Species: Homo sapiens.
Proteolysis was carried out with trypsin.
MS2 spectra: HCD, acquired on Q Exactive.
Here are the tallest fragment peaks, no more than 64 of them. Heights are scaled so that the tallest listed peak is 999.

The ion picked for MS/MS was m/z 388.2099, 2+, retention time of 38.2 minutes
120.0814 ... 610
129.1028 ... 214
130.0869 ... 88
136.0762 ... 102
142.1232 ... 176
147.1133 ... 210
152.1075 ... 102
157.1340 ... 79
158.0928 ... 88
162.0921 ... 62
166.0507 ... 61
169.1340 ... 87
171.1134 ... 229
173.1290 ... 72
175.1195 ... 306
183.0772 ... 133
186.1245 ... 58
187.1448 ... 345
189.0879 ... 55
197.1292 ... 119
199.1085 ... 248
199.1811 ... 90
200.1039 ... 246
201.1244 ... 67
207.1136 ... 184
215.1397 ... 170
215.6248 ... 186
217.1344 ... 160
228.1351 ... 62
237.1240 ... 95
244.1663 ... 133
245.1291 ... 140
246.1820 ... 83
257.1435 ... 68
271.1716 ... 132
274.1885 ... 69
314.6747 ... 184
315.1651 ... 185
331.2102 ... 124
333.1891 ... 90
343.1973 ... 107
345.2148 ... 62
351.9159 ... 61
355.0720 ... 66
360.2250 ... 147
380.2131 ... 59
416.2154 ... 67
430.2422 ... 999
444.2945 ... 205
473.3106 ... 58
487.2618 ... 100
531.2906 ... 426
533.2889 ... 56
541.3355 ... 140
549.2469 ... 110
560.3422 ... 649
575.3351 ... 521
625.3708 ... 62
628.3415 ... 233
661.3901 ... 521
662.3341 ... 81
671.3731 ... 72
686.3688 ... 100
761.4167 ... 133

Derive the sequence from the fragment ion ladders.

The neutral mass is 774.405 Da for the 2+ precursor at m/z 388.2099.

y ladder as read from the C-terminus, with water plus a proton (19.018) as the base:
y1 175.1195: +156.1017 = R
y3 333.1891: +158.0696 = a gap, perhaps A + S, or G + T
y4 430.2422: +97.0531 = P
y5 531.2906: +101.0484 = T
y6 628.3415: +97.0509 = P
Step from the last y ion to MH+: 147.07 = F

Together the steps give FPTP<gap 158.0696>R, with each open stretch written as its mass.

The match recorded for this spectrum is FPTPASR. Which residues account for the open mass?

The gap of 158.0696 is AS, calculated 158.069.
Peptide mass: 774.402 Da (calculated).

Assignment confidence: very strong, 98%
Matched peaks:
120.0814 immonium F
158.0928 y1-NH3
175.1195 y1
207.1136 y4-NH3++
215.6248 y4++
217.1344 a2
245.1291 b2
257.1435 y5-H2O++
314.6747 y6++
333.1891 y3
430.2422 y4
531.2906 y5
628.3415 y6